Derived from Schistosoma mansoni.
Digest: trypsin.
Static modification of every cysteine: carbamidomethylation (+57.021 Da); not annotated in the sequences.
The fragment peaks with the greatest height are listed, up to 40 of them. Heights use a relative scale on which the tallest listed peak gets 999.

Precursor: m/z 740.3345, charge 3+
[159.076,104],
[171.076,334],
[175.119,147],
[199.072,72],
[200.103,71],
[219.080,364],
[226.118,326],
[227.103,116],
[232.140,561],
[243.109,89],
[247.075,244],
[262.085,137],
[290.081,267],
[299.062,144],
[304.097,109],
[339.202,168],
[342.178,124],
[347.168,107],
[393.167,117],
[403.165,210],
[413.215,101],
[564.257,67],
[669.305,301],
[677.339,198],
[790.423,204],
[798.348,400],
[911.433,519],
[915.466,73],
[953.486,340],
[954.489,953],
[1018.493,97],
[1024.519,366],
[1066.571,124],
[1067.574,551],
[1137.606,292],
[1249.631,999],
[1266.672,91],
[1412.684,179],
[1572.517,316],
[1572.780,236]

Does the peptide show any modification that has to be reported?
Yes, it bears deamidation on N17.

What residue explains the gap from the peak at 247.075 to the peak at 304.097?
The gap equals 57.022 and corresponds to glycine (G), which has a residue mass of 57.021.

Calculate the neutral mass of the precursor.
Take the m/z, subtract 1.00728, multiply what remains by 3, and you get 2217.982 Da.

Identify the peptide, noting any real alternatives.
1) DMGTCEIYPQIIEHNAN(+0.98)GR (0.99)

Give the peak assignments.
175.12 = y(1), 232.14 = y(2), 347.17 = y(3), 669.31 = y(6), 798.35 = y(7), 911.43 = y(8), 1024.52 = y(9), 1249.63 = y(11), 1412.68 = y(12), 247.08 = b(2), 304.10 = b(3), 219.08 = a(2), 159.08 = int. GT, 226.12 = int. PQ, 262.09 = int. TC, 290.08 = int. CE, 339.20 = int. PQI, 403.17 = int. CEI

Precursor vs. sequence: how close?
That is an error of +1.5 ppm, since the calculated m/z is 740.3334.

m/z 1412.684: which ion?
Identity of m/z 1412.684: y(12) - the last 12 residues (YPQIIEHNANGR), charge 1+.

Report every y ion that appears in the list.
y1, y2, y3, y6, y7, y8, y9, y11 and y12.

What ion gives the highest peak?
The peak at m/z 1249.631 comes from y(11), that is, the last 11 residues (PQIIEHNANGR), charge 1+.